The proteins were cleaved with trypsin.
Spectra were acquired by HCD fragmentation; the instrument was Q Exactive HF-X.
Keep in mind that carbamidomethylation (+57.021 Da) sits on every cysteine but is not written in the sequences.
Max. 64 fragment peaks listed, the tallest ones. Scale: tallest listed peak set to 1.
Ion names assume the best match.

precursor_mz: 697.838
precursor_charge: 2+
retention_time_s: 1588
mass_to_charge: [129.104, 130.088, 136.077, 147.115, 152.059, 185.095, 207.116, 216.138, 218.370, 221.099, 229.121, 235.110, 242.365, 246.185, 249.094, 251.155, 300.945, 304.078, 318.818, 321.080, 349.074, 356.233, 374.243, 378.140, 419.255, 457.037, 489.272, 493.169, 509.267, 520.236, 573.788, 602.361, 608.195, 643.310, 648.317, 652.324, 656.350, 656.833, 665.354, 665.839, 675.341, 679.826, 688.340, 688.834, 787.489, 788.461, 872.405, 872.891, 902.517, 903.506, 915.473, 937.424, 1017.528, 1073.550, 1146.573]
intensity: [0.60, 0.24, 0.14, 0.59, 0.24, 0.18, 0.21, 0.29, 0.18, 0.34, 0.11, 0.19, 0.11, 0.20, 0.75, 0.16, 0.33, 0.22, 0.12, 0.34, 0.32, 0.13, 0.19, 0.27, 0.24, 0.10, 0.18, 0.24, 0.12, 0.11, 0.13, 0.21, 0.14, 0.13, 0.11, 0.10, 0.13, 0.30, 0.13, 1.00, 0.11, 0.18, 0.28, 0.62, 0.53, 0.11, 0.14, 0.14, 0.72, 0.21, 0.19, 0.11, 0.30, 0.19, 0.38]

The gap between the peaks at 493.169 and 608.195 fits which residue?
The two peaks differ by 115.026; this matches asparagine (N) with deamidation, residue mass 115.027.

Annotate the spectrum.
129.104 [y1-H2O], 130.088 [y1-NH3], 147.115 [y1], 185.095 [b2-CH4SO], 221.099 [a2], 246.185 [y2], 249.094 [b2], 356.233 [y3-H2O], 374.243 [y3], 378.140 [b3], 489.272 [y4], 493.169 [b4], 509.267 [y9^2], 573.788 [y10^2], 602.361 [y5], 608.195 [b5], 665.839 [precursor-CH4SO^2], 688.834 [precursor-H2O^2], 787.489 [y7], 902.517 [y8], 1017.528 [y9], 1146.573 [y10]

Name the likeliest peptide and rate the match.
{"M[+15.9949]TEDN[+0.9840]GKLDQVK": "near certain"}